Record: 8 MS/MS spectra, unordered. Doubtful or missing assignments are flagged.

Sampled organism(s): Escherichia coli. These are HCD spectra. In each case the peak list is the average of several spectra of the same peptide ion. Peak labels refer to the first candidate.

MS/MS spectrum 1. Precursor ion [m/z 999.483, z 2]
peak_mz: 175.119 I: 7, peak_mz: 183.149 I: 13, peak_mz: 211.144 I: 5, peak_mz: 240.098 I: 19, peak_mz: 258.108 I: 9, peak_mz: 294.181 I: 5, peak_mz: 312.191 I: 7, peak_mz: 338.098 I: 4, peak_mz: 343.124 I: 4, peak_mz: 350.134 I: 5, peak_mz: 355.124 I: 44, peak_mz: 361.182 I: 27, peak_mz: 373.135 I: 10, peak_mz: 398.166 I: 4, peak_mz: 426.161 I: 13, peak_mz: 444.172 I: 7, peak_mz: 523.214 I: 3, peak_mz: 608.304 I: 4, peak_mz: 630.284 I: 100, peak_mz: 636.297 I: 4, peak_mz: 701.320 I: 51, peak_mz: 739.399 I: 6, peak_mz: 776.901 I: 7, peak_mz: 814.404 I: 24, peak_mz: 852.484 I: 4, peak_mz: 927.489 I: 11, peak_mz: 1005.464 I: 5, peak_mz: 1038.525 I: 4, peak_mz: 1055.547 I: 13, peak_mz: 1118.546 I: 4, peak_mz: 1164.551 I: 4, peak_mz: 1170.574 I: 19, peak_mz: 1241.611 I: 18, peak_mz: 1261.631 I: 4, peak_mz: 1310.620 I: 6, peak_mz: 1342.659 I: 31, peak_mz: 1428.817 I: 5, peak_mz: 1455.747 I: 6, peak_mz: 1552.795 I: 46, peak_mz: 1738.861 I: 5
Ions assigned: y1+ (175.119), y3+ (361.182), b2+ (258.108), b3+ (373.135), b4+ (444.172), b2-H2O+ (240.098), b3-H2O+ (355.124), b4-H2O+ (426.161), b5-H2O+ (523.214), b6-H2O+ (636.297), b11-H2O+ (1164.551), int(PIT-H2O) (294.181), int(PIT) (312.191)
Possible identities:
1. EQDAPITADQLLAPCAGER - fairly high
Monoisotopic mass: 1996.9524 Da | Order taken from the database: E1-Q2, P5-A16, G17-E18

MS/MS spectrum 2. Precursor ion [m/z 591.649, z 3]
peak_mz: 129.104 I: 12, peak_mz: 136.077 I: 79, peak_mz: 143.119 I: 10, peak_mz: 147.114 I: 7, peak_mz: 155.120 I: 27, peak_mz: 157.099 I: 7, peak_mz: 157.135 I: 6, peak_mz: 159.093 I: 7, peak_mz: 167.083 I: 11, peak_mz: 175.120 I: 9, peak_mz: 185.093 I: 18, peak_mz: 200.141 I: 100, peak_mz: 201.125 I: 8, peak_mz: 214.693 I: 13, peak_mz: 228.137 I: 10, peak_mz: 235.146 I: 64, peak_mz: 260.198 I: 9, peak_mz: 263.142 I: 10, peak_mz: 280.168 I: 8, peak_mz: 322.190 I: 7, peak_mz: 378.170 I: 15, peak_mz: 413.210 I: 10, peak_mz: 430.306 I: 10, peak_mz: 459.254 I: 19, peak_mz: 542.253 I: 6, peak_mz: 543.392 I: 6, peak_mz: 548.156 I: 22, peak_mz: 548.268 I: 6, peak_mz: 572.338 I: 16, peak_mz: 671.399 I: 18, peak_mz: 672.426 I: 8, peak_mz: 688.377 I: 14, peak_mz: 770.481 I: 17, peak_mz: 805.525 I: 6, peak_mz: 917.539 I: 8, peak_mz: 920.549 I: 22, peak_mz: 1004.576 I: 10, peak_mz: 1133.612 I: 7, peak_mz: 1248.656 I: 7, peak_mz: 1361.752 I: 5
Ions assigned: y1+ (175.120), y2+ (322.190), y3+ (459.254), y4+ (572.338), y5+ (671.399), y6+ (770.481), y7+ (917.539), y8+ (1004.576), y9+ (1133.612), y10+ (1248.656), y11+ (1361.752), b2+ (228.137), a2+ (200.141), int(PSLD) (413.210), int(PSLDE) (542.253)
Possible identities:
1. [+57.0215]-GIPSLDESFVVIHFR - high
Monoisotopic mass: 1771.9257 Da | Order taken from the database: G1-I2, P3-S4

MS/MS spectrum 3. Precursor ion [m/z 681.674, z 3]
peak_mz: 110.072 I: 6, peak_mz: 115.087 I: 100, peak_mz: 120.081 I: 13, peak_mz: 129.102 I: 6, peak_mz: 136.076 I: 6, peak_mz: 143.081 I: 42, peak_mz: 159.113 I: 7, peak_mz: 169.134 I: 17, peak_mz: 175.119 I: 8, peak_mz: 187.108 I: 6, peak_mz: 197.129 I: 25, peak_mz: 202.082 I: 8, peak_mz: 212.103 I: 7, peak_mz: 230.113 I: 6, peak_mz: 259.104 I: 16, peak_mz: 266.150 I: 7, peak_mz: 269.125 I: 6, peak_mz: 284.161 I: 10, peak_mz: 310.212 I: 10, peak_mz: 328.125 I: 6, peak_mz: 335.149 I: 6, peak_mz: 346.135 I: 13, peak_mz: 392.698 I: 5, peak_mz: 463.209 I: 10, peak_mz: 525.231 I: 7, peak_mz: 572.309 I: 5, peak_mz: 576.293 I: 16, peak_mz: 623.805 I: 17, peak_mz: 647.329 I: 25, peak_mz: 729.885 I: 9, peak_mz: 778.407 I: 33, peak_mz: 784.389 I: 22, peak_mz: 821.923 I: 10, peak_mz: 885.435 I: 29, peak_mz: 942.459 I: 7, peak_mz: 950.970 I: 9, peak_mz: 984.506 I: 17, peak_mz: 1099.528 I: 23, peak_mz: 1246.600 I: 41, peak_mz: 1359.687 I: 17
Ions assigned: y1+ (175.119), y2+ (335.149), y3+ (463.209), y4+ (576.293), y5+ (647.329), y6+ (784.389), y6++ (392.698), y7+ (885.435), y8+ (984.506), y9+ (1099.528), y10+ (1246.600), y10++ (623.805), y11+ (1359.687), y12++ (729.885), y13++ (778.407), y14++ (821.923), y17++ (950.970), b1+ (143.081), b2+ (230.113), y17-NH3++ (942.459), b2-H2O+ (212.103), b3-H2O+ (269.125), a1+ (115.087), int(PV-CO) (169.134), int(PV) (197.129), int(NS) (202.082), int(SGN) (259.104), int(SPV-H2O) (266.150), int(SPV) (284.161), int(PVI) (310.212), int(SGNS) (346.135), int(PVIFD) (572.309), Imm-H (110.072), Imm-F (120.081)
Possible identities:
1. [+43.0058]-VSGNSPVIFDVTHALQC[+57.0215]R - high
Monoisotopic mass: 2042.0004 Da | Order taken from the database: G3-N4

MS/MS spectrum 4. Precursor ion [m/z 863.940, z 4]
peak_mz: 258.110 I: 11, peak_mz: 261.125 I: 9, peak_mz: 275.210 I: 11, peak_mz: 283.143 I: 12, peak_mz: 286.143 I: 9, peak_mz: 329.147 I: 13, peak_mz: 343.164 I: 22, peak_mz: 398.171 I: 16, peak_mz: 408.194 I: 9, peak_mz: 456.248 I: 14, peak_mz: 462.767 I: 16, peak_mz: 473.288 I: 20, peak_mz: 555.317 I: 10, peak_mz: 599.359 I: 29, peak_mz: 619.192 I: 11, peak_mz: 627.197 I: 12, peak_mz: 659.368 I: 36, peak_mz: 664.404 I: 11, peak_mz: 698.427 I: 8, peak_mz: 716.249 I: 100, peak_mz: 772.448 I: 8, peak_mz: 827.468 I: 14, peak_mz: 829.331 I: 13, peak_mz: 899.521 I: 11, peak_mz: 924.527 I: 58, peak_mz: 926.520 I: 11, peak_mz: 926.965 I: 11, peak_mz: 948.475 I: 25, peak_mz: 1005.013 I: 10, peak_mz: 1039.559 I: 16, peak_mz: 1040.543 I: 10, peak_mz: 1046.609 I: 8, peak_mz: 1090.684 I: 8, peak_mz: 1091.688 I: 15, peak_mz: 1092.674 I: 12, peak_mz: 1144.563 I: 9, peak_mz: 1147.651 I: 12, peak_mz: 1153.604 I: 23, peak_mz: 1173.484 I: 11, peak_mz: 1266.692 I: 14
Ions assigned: y2+ (275.210), y5+ (664.404), y6+ (827.468), y7+ (924.527), y7++ (462.767), y8+ (1039.559), y9+ (1153.604), y10+ (1266.692), int(LND) (343.164), int(PYF) (408.194)
Possible identities:
1. ELGTK[+86.0368]DDLLEVAM[+15.9949]ELENIALNDPYFIEKK - fairly high
Monoisotopic mass: 3451.7320 Da | Order taken from the database: E1-A19, F25-E27

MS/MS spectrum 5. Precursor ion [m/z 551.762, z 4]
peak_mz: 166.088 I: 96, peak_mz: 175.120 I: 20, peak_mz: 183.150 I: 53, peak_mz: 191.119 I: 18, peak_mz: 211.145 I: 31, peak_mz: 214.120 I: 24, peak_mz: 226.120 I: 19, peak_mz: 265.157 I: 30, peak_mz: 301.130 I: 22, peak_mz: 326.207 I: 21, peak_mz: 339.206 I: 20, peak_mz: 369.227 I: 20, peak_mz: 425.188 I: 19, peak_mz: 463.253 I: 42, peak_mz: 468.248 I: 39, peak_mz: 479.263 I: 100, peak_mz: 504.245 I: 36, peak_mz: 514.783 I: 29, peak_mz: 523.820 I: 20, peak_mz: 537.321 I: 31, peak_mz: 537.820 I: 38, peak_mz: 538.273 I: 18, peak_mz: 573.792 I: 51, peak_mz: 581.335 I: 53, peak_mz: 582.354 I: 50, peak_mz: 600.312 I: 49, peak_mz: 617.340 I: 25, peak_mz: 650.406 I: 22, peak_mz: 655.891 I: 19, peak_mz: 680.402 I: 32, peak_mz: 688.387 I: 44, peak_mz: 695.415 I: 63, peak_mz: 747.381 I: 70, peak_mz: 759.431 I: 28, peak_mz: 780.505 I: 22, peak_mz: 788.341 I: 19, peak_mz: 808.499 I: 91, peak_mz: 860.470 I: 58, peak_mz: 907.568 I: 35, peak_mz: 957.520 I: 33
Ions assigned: y4+ (463.253), y5+ (600.312), y6+ (747.381), y7+ (860.470), y8+ (957.520), y8++ (479.263), y9++ (514.783)
Possible identities:
1. DGVYHC[+57.0215]LICDAPLFHSQTK - fairly high
Monoisotopic mass: 2203.0190 Da | Order taken from the database: D1-D10, S16-K19

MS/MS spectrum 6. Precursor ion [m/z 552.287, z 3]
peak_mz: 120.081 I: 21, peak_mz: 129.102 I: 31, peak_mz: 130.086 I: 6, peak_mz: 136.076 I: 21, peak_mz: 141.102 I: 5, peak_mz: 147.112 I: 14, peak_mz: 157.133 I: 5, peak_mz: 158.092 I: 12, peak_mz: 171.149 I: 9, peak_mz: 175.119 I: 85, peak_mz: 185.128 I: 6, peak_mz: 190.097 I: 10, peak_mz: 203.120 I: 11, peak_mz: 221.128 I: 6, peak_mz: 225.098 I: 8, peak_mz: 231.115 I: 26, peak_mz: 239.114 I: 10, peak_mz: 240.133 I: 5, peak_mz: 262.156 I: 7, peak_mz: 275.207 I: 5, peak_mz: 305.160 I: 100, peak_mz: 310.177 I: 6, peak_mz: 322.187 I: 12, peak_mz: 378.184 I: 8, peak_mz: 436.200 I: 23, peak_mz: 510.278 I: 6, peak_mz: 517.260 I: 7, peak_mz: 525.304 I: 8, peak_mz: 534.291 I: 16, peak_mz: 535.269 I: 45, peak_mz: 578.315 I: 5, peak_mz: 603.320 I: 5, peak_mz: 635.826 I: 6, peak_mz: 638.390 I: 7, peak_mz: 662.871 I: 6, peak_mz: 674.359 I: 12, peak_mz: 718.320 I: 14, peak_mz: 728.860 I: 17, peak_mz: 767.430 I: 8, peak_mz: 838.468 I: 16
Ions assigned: y1+ (147.112), y2+ (275.207), y4+ (525.304), y5+ (638.390), y6+ (767.430), y7+ (838.468), b6+ (718.320), y1-H2O+ (129.102), y1-NH3+ (130.086), b2-NH3+ (240.133), b2-H2O++ (120.081), b8-NH3++ (436.200), Imm-Y (136.076)
Possible identities:
1. [+57.0215]-AKTAC[+57.0215]EVAEISYKK - medium
2. AK[+57.0215]TAC[+57.0215]EVAEISYKK - very low
3. AKTAC[+57.0215]E[+57.0215]VAEISYKK - very low

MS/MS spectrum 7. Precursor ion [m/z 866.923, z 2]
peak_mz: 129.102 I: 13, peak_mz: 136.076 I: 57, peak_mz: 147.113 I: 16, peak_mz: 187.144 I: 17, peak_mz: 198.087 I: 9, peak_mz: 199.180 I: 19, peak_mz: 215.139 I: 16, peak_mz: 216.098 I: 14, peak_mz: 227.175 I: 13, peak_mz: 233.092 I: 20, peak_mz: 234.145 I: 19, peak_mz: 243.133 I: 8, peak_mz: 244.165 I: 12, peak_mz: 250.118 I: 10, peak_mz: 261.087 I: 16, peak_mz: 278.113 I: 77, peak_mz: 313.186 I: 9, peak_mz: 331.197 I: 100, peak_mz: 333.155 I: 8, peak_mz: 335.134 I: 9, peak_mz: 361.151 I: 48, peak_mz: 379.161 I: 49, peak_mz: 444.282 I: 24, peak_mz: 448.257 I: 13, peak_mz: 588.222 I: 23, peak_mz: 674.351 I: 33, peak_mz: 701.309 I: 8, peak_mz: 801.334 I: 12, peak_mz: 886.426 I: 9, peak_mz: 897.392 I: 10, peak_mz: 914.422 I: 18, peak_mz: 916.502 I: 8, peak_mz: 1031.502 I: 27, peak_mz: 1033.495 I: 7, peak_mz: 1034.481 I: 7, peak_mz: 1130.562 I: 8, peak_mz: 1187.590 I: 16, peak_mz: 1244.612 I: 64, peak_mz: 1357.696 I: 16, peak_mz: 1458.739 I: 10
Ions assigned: y1+ (147.113), y4+ (448.257), y6+ (674.351), b2+ (227.175), y1-H2O+ (129.102), a2+ (199.180)
Possible identities:
1. ILEQCLNNMPEGPFK - fairly high
Monoisotopic mass: 1731.8324 Da | Order taken from the database: E3-M9, P10-E11, G12-F14

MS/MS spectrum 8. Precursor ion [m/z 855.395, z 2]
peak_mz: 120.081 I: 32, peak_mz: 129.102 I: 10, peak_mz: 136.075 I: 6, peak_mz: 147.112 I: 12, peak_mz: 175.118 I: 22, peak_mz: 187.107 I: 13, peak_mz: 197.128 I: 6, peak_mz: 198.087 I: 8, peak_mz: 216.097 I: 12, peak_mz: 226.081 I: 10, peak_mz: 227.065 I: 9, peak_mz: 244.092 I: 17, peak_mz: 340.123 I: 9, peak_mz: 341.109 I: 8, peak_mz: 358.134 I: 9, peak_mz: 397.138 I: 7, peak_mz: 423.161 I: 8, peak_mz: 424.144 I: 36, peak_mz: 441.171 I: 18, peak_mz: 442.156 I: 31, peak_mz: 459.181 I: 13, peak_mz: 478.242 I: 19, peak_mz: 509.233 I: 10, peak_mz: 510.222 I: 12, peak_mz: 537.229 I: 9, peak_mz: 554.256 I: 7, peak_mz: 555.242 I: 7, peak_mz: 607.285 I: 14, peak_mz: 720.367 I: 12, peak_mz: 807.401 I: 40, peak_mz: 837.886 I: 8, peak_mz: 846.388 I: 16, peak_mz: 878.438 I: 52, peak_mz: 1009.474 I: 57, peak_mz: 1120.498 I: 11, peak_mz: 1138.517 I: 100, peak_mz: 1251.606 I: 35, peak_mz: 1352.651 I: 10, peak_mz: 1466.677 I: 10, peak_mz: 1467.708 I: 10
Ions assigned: y1+ (175.118), y4+ (478.242), y5+ (607.285), y6+ (720.367), y7+ (807.401), y8+ (878.438), y9+ (1009.474), y10+ (1138.517), y11+ (1251.606), y12+ (1352.651), b2+ (244.092), b3+ (358.134), b4+ (459.181), y10-H2O+ (1120.498), b2-H2O+ (226.081), b2-NH3+ (227.065), b3-H2O+ (340.123), b3-NH3+ (341.109), b4-H2O+ (441.171), b4-NH3+ (442.156), b5-H2O+ (554.256), b5-NH3+ (555.242), a2+ (216.097), p-H2O++ (846.388)
Possible identities:
1. QDNTIEMASLESCIR - high
Monoisotopic mass: 1708.7760 Da | Order taken from the database: Q1-D2, S12-I14